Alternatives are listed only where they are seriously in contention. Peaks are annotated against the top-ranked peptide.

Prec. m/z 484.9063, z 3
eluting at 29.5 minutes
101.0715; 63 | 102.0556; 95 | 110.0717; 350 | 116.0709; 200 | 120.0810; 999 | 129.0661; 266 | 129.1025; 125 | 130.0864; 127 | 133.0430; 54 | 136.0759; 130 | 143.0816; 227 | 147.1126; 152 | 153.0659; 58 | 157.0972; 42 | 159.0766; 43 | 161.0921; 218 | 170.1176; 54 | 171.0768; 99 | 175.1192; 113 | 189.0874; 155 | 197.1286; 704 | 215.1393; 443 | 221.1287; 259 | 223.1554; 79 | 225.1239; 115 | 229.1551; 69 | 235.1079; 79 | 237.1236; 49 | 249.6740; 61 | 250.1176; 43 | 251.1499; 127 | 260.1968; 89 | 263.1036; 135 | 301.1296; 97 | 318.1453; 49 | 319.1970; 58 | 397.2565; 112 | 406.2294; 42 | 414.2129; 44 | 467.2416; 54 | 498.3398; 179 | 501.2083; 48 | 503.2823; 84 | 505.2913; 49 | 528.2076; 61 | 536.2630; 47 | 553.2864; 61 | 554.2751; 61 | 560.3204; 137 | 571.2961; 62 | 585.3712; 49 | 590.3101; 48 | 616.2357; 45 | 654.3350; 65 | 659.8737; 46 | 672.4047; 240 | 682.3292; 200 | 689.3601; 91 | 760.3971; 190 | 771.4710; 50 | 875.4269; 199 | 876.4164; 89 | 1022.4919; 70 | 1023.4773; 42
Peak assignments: y1 +K at 147.1126, y2 +L at 260.1968, y3 +H at 397.2565, y4 +Y at 560.3204, y5 +E at 689.3601, y6 +A at 760.3971, y7 +D at 875.4269, y8 +F at 1022.4919, y1-H2O at 129.1025, y1-NH3 at 130.0864, b2-H2O at 225.1239, a1 at 102.0556, a2 at 215.1393, internal-YHL at 414.2129, internal-AEYH at 501.2083, imm. H at 110.0717, imm. F at 120.0810, imm. Y at 136.0759
Match: EISTFDAEYHLK
Confidence: 0.99
Other contenders: none
Molecular formula: C66H97N15O22 | Error: +2.6 ppm | Intensity explained: 41% | Bonds covered: 8 of 11 | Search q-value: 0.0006 | Observed mass: 1451.697 Da | Peptide ends: one end was not made by the enzyme | Stretches of unproven order: E1-T4

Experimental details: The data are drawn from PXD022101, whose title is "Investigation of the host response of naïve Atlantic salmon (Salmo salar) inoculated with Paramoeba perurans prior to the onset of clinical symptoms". Species sampled: Salmo salar. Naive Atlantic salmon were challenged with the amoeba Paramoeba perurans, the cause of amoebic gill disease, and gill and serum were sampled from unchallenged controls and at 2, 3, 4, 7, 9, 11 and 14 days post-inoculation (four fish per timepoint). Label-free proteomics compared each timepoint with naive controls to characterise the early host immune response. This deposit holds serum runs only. Recorded for this sample: material: blood serum. Peptides were generated by digestion with trypsin. Fragmentation was carried out by HCD, with Q Exactive as the instrument.